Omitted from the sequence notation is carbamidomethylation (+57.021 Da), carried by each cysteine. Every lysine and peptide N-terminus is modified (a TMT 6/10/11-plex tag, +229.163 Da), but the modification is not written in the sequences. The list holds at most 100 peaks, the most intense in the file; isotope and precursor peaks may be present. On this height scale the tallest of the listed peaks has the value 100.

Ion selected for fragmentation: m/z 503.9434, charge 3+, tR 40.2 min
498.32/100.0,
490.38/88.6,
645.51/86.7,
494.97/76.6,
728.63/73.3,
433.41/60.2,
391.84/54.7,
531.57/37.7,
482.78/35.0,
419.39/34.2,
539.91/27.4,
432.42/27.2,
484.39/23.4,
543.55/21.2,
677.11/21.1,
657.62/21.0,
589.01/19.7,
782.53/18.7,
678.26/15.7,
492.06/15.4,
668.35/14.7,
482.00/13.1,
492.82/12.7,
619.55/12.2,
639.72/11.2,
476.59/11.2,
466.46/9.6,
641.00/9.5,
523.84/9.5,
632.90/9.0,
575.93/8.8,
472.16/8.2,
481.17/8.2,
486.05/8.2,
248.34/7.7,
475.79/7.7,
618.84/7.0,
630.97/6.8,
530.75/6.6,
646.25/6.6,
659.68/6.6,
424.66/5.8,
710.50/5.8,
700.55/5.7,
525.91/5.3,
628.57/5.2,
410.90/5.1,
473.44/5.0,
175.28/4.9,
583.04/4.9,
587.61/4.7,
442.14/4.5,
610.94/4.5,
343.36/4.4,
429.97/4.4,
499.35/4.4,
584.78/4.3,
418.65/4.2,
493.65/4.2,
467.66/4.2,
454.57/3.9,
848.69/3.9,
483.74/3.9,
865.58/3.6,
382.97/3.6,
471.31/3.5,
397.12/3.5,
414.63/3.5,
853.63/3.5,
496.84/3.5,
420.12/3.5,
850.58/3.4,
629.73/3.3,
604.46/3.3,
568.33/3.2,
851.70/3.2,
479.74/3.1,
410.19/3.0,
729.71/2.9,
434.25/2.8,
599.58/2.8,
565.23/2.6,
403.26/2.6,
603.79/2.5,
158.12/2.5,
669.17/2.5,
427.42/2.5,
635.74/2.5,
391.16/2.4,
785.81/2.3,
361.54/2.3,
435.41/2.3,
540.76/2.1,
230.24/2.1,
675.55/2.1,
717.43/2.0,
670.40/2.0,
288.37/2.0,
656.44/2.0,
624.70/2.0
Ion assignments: y1+ at 175.28 | y3+ at 432.42 | y4+ at 531.57 | y5+ at 645.51 | y6+ at 782.53 | y6++ at 391.84 | y7+ at 853.63 | y7++ at 427.42 | y8++ at 484.39 | b1+ at 343.36 | b3+ at 543.55 | b4+ at 657.62 | b5+ at 728.63 | b6+ at 865.58 | b6++ at 433.41 | b7++ at 490.38 | b9++ at 632.90 | b10++ at 668.35 | b8++ or y9-H2O++ at 539.91 | parent-H2O+++ at 498.32 | b5+ isotope at 729.71
Top candidate: LAENAHNVWAR - confident, 99%
Mods: only the fixed ones
Molecular formula: C64[13C]4H105N20[15N]O18
Precursor error: +2.2 ppm
Matched intensity: 54%
Bond coverage: 9 of 10
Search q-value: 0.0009
Protein: Ryanodine receptor 2 (Ryr2, E9Q401)
Measured neutral mass: 1508.808 Da

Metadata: Organism(s): Mus musculus. Cross-sectional aging study of hearts from genetically diverse Diversity Outbred mice at 6, 12 and 18 months of age, combining transcriptome and TMT proteome data to find age-related changes and genetic loci modulating them. Ten mice of mixed age and sex were labelled per TMT 10-plex batch, and each batch was fractionated. The sample: strain: Diversity Outbred; material: heart; mixed in run: 10 mice of ages 6, 12 and 18 months, both sexes. The digestion used trypsin. MS2 spectra: CID, acquired on Orbitrap Fusion. Fragment m/z values are accurate only to about 0.5.